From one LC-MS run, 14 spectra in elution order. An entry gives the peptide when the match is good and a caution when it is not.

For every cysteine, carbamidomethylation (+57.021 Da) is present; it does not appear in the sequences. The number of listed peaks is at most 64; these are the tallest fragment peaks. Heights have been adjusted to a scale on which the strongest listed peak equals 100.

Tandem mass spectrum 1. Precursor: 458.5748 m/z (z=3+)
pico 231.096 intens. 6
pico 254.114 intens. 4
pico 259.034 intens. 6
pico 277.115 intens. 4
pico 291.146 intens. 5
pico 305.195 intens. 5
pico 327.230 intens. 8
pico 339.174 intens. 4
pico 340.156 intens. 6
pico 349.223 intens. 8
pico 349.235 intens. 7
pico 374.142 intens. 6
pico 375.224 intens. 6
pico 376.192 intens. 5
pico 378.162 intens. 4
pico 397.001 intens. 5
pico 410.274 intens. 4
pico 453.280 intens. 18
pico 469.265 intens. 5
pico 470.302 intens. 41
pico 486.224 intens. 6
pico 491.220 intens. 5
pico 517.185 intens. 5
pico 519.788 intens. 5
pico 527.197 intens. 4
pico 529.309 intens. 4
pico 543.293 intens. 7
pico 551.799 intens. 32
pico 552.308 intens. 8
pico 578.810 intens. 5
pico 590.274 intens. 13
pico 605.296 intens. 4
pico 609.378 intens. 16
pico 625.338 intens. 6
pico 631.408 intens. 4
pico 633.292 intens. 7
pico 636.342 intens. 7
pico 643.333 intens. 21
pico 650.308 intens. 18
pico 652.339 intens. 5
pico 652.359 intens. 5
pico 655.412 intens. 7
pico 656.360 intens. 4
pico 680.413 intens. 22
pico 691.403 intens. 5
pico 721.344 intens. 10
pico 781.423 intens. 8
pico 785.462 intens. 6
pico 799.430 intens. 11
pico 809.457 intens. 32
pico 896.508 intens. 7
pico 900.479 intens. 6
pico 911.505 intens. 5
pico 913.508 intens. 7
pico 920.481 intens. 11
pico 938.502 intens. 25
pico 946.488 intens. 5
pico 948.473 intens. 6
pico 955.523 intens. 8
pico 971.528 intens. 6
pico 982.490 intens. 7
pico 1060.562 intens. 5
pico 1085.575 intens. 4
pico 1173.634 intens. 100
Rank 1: AEAFEEARPVVR (prob. 90%)
Matched intensity: 56% | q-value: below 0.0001
Fragment annotation:
m/z 254.114: b3-H2O
m/z 277.115: internal-FE
m/z 305.195: y5-NH3^2+
m/z 349.223: y6^2+
m/z 453.280: y4-NH3
m/z 469.265: y8-H2O^2+
m/z 470.302: y4
m/z 486.224: internal-EEAR
m/z 543.293: y9-NH3^2+
m/z 551.799: y9^2+
m/z 578.810: y10-NH3^2+
m/z 609.378: y5-NH3
m/z 643.333: y11-NH3^2+
m/z 680.413: y6-NH3
m/z 809.457: y7-NH3
m/z 938.502: y8-NH3
m/z 955.523: y8
m/z 1085.575: y9-NH3
m/z 1173.634: y10

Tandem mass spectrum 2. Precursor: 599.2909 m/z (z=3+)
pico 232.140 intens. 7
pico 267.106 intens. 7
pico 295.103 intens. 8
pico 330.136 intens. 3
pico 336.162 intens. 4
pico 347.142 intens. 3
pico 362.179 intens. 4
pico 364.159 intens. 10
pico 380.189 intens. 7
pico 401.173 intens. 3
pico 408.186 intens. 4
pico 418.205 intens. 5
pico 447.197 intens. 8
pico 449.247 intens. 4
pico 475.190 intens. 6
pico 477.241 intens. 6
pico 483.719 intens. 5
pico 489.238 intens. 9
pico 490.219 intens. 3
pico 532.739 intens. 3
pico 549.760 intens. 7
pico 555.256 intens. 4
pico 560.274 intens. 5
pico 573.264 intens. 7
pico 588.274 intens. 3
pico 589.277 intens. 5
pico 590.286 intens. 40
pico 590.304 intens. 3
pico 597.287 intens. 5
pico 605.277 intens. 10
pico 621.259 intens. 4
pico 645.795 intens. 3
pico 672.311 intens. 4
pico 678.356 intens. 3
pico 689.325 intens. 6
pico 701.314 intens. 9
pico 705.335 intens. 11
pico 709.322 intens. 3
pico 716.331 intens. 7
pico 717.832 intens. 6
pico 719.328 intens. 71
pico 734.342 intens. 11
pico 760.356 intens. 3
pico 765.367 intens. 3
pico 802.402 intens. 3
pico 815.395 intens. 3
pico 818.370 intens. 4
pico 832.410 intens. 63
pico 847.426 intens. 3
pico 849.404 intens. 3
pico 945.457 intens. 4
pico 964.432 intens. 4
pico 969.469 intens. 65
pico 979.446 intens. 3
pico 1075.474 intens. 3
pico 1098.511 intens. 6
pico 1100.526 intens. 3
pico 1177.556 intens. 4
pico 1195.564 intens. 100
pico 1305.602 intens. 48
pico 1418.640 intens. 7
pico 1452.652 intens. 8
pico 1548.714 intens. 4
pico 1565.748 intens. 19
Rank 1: MVLEQPEHLETAADGR (prob. 99%)
Matched intensity: 75% | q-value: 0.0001 | Source protein: Biotinidase (LOC116066871, A0A8C9ZR97) | Protein positions: 481-496
Fragment annotation:
m/z 232.140: y2
m/z 267.106: internal-EH
m/z 330.136: y3-NH3
m/z 362.179: internal-EHL-H2O
m/z 364.159: internal-PEH
m/z 380.189: internal-EHL
m/z 401.173: y4-NH3
m/z 418.205: y4
m/z 477.241: internal-PEHL
m/z 489.238: y5
m/z 549.760: y10^2+
m/z 573.264: y6-NH3
m/z 589.277: y11-H2O^2+
m/z 590.286: y6
m/z 701.314: y7-H2O
m/z 717.832: y13-H2O^2+
m/z 719.328: y7
m/z 832.410: y8
m/z 969.469: y9
m/z 1098.511: y10
m/z 1177.556: y11-H2O
m/z 1195.564: y11
m/z 1305.602: y12-H2O
m/z 1452.652: y13
m/z 1548.714: y14-NH3
m/z 1565.748: y14

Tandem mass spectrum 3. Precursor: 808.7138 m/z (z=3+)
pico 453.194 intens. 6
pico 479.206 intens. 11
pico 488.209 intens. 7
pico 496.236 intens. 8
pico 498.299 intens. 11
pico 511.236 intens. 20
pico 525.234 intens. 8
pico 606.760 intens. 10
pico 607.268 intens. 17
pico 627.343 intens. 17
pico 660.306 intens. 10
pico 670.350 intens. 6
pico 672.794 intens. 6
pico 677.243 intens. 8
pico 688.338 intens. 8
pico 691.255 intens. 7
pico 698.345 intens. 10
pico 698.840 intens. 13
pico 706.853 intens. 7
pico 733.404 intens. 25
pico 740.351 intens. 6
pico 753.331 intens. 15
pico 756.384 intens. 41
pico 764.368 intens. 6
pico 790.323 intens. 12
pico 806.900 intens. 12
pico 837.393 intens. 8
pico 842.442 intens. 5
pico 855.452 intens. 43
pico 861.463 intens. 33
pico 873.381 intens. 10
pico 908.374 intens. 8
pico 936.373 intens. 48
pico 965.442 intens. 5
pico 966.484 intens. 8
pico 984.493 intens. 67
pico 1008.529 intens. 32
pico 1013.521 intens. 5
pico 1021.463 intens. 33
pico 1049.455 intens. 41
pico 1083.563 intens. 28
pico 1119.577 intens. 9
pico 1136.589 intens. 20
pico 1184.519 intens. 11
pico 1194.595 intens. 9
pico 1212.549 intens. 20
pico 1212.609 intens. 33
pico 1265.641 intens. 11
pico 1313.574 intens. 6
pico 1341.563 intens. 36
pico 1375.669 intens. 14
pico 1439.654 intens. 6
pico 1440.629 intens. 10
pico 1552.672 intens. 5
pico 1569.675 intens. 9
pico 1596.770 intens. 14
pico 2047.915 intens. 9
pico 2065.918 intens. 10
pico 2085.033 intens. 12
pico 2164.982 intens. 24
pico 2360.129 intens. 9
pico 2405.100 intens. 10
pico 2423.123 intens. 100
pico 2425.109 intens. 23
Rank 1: MKVEGDM[Oxidation]EIYEVEVEELHTK (prob. 98%)
Matched intensity: 48% | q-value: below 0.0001 | Source protein: Zona pellucida sperm-binding protein 4-like (LOC116065541, A0A8D0A457) | Protein positions: 240-259
Fragment annotation:
m/z 498.299: y4
m/z 525.234: b9^2+
m/z 606.760: b10^2+
m/z 627.343: y5
m/z 688.338: y11^2+
m/z 756.384: y6
m/z 855.452: y7
m/z 936.373: b8
m/z 966.484: y8-H2O
m/z 984.493: y8
m/z 1021.463: a9
m/z 1049.455: b9
m/z 1083.563: y9
m/z 1194.595: y10-H2O
m/z 1212.609: y10
m/z 1313.574: a11
m/z 1341.563: b11
m/z 1375.669: y11
m/z 1440.629: b12
m/z 1569.675: b13
m/z 2047.915: y17-H2O
m/z 2065.918: y17
m/z 2164.982: y18
Likely also present: TTFEQFQTSDLAVK [z=2] - b5 607.268, y7 733.404, y8 861.463, y9 1008.529, y10 1136.589

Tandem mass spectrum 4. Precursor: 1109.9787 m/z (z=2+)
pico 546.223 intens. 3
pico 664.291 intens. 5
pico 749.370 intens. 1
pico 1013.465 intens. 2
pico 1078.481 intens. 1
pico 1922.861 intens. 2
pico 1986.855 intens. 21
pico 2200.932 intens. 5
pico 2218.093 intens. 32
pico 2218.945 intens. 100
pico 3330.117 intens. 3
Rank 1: TMPTDPLDSTM[Oxidation]TTFPGSM[Oxidation]EK (prob. 60%)
Fragment annotation:
m/z 546.223: b5
m/z 664.291: y6
m/z 1013.465: y9
m/z 1922.861: y18-CH4SO
m/z 1986.855: y18
m/z 2218.945: precursor

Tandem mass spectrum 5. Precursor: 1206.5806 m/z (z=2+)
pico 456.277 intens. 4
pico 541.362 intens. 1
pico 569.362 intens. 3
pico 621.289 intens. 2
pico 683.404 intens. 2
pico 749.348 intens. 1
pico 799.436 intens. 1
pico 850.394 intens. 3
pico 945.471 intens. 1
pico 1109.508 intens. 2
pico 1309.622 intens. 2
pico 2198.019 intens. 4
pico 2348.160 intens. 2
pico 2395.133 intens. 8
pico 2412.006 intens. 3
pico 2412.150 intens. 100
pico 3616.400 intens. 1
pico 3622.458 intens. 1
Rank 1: LTQLINDM[Oxidation]SASITSATQDMVEK (prob. 90%)
Matched intensity: 87% | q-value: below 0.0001 | Source protein: Antifreeze protein type IV (LOC116036105, A0A8C9YIJ4) | Protein positions: 85-106
Fragment annotation:
m/z 456.277: b4
m/z 569.362: b5
m/z 621.289: y5
m/z 683.404: b6
m/z 749.348: y6
m/z 850.394: y7
m/z 945.471: b8
m/z 1109.508: y10
m/z 1309.622: y12
m/z 2198.019: y20
m/z 2412.150: precursor

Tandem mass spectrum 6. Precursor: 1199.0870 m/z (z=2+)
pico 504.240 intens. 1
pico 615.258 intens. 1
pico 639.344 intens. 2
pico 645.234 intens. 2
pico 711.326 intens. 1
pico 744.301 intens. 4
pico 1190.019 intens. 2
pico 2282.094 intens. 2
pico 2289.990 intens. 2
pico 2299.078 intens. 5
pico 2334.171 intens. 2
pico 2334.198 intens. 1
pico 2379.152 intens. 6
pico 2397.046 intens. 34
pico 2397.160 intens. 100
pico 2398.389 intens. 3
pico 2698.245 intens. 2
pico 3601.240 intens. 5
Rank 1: LPNLSNPYAVAM[Oxidation]TSYALANENK (prob. 60%)
Fragment annotation:
m/z 504.240: y4
m/z 639.344: b6

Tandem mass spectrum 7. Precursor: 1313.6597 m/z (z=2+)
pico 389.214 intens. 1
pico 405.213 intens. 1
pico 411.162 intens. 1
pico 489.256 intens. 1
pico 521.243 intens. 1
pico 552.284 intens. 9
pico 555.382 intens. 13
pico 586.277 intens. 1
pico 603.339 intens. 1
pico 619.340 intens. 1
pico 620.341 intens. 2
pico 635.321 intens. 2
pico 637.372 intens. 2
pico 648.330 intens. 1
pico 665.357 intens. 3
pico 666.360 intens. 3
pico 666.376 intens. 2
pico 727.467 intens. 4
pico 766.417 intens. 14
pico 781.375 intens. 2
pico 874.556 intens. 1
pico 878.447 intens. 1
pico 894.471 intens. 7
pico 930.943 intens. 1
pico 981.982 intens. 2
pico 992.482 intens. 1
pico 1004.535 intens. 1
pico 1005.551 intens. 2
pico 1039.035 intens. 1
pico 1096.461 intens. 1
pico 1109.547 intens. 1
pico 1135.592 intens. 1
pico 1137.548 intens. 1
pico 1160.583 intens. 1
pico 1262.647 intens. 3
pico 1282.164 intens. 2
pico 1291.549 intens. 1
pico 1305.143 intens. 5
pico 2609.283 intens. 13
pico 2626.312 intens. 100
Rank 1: LFQYITGANEGGIQM[Oxidation]EMTAPVLVK (prob. 50%); alternatively LFQYITGANEGGIQMEM[Oxidation]TAPVLVK (prob. 40%)
Positional isomers that this scan does not fully resolve.
Source protein: Heme-binding protein 1 (soul5l, A0A8C9WRI0) | Protein positions: 90-113
Fragment annotation, taking the likeliest candidate:
m/z 389.214: b3
m/z 405.213: internal-QYI
m/z 552.284: b4
m/z 555.382: y5
m/z 637.372: a5
m/z 648.330: b5-NH3
m/z 665.357: b5
m/z 727.467: y7
m/z 766.417: b6
m/z 894.471: b8
m/z 930.943: y18^2+
m/z 1137.548: b10
m/z 1262.647: y11
m/z 1305.143: precursor-NH3^2+
m/z 2626.312: precursor

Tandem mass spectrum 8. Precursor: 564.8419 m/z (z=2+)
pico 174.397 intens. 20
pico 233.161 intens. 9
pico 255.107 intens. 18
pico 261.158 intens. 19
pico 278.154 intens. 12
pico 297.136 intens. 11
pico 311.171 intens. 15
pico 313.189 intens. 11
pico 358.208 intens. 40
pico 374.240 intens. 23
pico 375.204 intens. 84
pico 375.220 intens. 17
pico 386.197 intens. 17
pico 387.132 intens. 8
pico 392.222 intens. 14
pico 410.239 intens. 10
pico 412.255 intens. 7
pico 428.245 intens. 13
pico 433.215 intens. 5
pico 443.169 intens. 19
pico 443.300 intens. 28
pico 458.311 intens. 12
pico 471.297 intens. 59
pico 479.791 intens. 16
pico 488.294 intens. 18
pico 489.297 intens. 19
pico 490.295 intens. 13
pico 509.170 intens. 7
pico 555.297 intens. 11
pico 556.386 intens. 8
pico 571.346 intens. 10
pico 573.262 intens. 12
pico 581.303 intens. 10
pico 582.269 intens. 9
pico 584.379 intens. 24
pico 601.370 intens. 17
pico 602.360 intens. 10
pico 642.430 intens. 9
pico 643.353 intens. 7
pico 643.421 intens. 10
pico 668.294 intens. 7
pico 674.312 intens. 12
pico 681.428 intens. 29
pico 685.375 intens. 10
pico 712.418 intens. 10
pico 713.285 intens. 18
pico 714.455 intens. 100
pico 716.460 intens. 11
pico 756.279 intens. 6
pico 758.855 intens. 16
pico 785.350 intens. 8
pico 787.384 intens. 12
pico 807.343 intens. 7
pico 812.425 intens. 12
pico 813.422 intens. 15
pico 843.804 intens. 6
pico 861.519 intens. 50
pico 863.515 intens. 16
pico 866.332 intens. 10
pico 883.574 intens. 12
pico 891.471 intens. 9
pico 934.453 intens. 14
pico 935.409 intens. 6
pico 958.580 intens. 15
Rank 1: AVPFIIIPMK (prob. 99%)
Matched intensity: 45% | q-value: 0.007
Fragment annotation:
m/z 278.154: y2
m/z 358.208: internal-PFI
m/z 374.240: internal-FII
m/z 375.204: y3
m/z 471.297: internal-PFII
m/z 479.791: y8^2+
m/z 488.294: y4
m/z 584.379: internal-PFIII
m/z 601.370: y5
m/z 681.428: internal-PFIIIP
m/z 714.455: y6
m/z 861.519: y7
m/z 958.580: y8

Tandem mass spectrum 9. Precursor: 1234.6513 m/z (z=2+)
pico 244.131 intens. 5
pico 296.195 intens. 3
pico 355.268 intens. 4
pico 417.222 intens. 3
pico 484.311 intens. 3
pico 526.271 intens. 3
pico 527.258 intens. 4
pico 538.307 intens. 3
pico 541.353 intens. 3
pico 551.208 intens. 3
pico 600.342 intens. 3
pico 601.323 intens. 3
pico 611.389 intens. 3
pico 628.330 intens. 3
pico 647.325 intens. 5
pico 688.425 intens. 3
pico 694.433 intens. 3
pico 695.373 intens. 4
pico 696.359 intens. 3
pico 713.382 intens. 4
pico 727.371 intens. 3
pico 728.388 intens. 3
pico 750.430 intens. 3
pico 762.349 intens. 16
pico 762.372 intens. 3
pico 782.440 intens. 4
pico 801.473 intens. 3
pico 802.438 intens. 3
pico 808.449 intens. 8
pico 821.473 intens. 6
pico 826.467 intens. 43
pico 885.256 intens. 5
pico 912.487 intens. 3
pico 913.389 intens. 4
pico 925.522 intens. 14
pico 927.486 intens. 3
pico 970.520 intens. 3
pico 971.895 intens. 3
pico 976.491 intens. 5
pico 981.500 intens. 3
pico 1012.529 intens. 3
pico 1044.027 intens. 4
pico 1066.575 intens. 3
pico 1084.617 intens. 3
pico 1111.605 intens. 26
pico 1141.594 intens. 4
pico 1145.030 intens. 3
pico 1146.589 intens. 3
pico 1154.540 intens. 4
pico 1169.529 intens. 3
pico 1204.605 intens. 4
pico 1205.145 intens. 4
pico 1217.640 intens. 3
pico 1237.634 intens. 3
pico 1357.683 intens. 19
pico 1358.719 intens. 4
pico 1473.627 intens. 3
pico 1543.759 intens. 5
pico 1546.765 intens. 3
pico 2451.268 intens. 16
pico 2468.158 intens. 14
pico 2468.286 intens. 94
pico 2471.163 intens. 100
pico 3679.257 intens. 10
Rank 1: VALVTDNIVWPNGITLDMVNQR (prob. 90%)
Matched intensity: 47% | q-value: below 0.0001 | Source protein: Low-density lipoprotein receptor-like (ldlrb, A0A8D0DDB6) | Protein positions: 560-581
Fragment annotation:
m/z 417.222: y3
m/z 484.311: b5
m/z 647.325: y5
m/z 695.373: b7-H2O
m/z 696.359: b7-NH3
m/z 713.382: b7
m/z 762.349: y6
m/z 808.449: b8-H2O
m/z 826.467: b8
m/z 925.522: b9
m/z 976.491: y8
m/z 1111.605: b10
m/z 1146.589: y10
m/z 1357.683: y12
m/z 1543.759: y13
m/z 2468.286: precursor

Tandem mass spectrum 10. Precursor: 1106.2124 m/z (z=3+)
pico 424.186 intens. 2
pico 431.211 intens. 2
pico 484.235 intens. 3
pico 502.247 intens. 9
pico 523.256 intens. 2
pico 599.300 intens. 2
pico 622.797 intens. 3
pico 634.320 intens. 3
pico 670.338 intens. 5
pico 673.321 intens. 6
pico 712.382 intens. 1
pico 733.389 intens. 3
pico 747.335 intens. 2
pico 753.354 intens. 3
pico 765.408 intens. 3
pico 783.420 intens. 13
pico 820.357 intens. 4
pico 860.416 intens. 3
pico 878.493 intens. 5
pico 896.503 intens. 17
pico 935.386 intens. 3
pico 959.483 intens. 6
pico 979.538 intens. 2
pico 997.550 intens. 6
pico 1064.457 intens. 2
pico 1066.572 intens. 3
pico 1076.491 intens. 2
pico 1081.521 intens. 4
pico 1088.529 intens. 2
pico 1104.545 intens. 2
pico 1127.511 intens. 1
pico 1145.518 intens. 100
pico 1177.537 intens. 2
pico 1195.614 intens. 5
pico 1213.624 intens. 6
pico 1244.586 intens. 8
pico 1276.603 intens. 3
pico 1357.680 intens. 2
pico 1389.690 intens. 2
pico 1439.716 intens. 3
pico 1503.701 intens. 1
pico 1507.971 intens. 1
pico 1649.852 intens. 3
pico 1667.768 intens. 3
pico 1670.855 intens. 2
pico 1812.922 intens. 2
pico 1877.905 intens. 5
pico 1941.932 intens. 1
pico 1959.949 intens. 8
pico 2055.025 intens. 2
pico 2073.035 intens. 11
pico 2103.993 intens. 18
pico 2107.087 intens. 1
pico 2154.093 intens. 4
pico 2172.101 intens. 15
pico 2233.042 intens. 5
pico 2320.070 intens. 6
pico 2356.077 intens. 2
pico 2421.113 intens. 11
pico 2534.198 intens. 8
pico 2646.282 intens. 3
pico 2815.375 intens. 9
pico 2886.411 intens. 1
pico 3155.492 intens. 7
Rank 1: SITEAPALLTSEPEPIYM[Oxidation]LVPLDM[Oxidation]PDANTR (prob. 99%)
Matched intensity: 88% | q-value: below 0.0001 | Source protein: Complement component C9 (c9, A0A8C9X220) | Protein positions: 485-514
Fragment annotation:
m/z 424.186: internal-IYM[Oxidation]
m/z 431.211: b4
m/z 484.235: b5-H2O
m/z 502.247: b5
m/z 523.256: internal-YM[Oxidation]LV
m/z 599.300: b6
m/z 622.797: y11^2+
m/z 634.320: internal-PIYM[Oxidation]L
m/z 670.338: b7
m/z 673.321: y6
m/z 733.389: internal-PIYM[Oxidation]LV
m/z 747.335: internal-PEPIYM[Oxidation]
m/z 765.408: b8-H2O
m/z 783.420: b8
m/z 820.357: y7
m/z 878.493: b9-H2O
m/z 896.503: b9
m/z 935.386: y8
m/z 979.538: b10-H2O
m/z 997.550: b10
m/z 1066.572: b11-H2O
m/z 1081.521: y10-CH4SO
m/z 1127.511: y10-H2O
m/z 1145.518: y10
m/z 1195.614: b12-H2O
m/z 1213.624: b12
m/z 1244.586: y11
m/z 1357.680: y12
m/z 1439.716: b14
m/z 1649.852: b16
m/z 1667.768: y14
m/z 1812.922: b17
m/z 1877.905: y16
m/z 1941.932: b18-H2O
m/z 1959.949: b18
m/z 2055.025: b19-H2O
m/z 2073.035: b19
m/z 2103.993: y18
m/z 2154.093: b20-H2O
m/z 2172.101: b20
m/z 2233.042: y19
m/z 2320.070: y20
m/z 2421.113: y21
m/z 2534.198: y22
m/z 2815.375: y25
m/z 2886.411: y26

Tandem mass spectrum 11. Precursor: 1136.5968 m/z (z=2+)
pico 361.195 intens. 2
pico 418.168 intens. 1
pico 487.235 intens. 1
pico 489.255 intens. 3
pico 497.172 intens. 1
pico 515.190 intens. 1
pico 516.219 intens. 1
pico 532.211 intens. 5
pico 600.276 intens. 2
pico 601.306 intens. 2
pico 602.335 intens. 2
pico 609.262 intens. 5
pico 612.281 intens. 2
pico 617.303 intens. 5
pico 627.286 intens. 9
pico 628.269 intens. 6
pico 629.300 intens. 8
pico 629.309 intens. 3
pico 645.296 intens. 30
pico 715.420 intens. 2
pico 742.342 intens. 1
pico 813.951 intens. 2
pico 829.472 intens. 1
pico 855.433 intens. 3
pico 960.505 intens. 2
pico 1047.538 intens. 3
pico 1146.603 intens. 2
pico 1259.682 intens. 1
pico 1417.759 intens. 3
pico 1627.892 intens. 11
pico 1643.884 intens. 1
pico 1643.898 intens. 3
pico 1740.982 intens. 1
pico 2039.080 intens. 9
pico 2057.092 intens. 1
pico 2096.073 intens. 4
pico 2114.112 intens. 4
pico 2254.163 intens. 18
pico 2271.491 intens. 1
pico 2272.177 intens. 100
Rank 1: SAGW[Oxidation]NIPIGTLVSMNLIQWR (prob. 99%)
Matched intensity: 79% | Source protein: Serotransferrin (tfa, A0A8D0AFZ3) | Protein positions: 133-152
Fragment annotation:
m/z 361.195: y2
m/z 418.168: b4
m/z 489.255: y3
m/z 515.190: b5-NH3
m/z 532.211: b5
m/z 602.335: y4
m/z 617.303: a6
m/z 627.286: b6-H2O
m/z 628.269: b6-NH3
m/z 645.296: b6
m/z 715.420: y5
m/z 742.342: b7
m/z 829.472: y6
m/z 855.433: b8
m/z 960.505: y7
m/z 1047.538: y8
m/z 1146.603: y9
m/z 1259.682: y10
m/z 1417.759: y12
m/z 1627.892: y14
m/z 1740.982: y15
m/z 2039.080: y17-H2O
m/z 2057.092: y17
m/z 2114.112: y18
m/z 2272.177: precursor

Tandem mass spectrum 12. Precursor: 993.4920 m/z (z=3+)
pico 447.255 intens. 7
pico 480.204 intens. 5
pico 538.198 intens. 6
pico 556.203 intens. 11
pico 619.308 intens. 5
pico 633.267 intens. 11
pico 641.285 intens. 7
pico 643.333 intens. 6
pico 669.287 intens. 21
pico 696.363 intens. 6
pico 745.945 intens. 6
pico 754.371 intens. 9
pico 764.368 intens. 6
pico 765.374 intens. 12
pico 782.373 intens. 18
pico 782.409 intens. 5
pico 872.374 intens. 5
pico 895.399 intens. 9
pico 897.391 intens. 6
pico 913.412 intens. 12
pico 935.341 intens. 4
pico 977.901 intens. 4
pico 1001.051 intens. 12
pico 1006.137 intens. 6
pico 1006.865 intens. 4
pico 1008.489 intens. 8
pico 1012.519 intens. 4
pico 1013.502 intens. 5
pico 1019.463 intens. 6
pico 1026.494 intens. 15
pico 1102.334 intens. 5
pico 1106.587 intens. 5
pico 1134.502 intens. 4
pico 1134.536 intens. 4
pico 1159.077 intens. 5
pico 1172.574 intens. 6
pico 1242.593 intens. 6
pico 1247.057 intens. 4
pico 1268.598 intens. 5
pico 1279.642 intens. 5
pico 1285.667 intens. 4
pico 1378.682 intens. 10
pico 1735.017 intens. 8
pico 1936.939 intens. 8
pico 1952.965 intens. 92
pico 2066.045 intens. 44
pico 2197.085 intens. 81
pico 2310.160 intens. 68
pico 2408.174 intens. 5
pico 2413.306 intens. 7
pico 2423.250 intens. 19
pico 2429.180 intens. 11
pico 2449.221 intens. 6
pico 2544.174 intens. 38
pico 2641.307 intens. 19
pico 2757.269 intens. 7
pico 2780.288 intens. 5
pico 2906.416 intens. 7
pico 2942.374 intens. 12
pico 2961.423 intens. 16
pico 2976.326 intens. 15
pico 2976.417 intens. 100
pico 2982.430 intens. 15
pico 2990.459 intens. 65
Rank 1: SSYSMLLMLPDVM[Oxidation]ATLENAISPNHVTK (prob. 90%)
Matched intensity: 38% | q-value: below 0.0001
Fragment annotation:
m/z 538.198: b5-H2O
m/z 556.203: b5
m/z 669.287: b6
m/z 754.371: a7
m/z 764.368: b7-H2O
m/z 782.373: b7
m/z 782.409: y7
m/z 895.399: b8-H2O
m/z 913.412: b8
m/z 1008.489: b9-H2O
m/z 1026.494: b9
m/z 1952.965: y18
m/z 2066.045: y19
m/z 2310.160: y21
m/z 2423.250: y22
m/z 2641.307: y24

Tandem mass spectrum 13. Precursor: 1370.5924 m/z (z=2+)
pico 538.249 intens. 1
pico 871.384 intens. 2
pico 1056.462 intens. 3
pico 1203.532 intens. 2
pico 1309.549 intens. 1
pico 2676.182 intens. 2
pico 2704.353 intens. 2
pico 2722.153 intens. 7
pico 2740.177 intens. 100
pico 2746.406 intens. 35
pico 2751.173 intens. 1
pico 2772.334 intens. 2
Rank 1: VMNNDLDNFM[Oxidation]VEVFGQGFEEDFK (prob. 35%); alternatively VM[Oxidation]NNDLDNFMVEVFGQGFEEDFK (prob. 25%)
Positional isomers that this scan does not fully resolve.
Fragment annotation, taking the likeliest candidate:
m/z 538.249: y4
m/z 871.384: y7
m/z 1056.462: y9
m/z 1203.532: y10
m/z 1309.549: b11
m/z 2740.177: precursor

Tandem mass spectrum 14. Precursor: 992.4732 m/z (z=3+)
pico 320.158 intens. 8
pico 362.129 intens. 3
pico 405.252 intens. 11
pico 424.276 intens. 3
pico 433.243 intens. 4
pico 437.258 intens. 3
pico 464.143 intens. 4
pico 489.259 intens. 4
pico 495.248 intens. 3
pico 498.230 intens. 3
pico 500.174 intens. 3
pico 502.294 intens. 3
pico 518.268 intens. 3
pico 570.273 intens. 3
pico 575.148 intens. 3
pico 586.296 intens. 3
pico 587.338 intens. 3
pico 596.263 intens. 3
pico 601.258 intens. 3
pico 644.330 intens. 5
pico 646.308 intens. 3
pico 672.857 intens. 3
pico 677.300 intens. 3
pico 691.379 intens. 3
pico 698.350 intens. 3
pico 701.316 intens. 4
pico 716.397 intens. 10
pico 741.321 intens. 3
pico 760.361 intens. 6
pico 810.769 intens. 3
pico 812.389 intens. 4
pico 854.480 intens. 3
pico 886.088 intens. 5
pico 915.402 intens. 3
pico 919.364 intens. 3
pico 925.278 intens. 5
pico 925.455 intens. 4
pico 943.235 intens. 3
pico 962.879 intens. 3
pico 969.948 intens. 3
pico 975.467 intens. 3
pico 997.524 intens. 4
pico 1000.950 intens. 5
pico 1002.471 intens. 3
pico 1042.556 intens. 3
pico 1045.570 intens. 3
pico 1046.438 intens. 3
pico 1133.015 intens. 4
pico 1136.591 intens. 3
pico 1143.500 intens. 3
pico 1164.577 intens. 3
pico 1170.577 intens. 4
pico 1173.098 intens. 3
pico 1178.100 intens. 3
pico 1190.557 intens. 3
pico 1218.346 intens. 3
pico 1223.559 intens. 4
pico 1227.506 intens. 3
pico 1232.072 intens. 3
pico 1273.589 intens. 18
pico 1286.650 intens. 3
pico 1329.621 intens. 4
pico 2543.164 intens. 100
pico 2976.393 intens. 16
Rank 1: VGYIPSVGMAYYAEFALVETHCPTGSR (prob. 90%)
Matched intensity: 41% | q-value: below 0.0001 | Source protein: Alpha-2-HS-glycoprotein-like (LOC116058870, A0A8D0AE30) | Protein positions: 187-213
Fragment annotation:
m/z 320.158: b3
m/z 433.243: b4
m/z 677.300: y6
m/z 716.397: b7
m/z 886.088: y24^3+
m/z 915.402: y8
m/z 1000.950: y17^2+
m/z 1143.500: y10
m/z 1223.559: y22^2+
m/z 2543.164: y23

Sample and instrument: The peptides result from digestion with trypsin. Spectra from timsTOF Pro.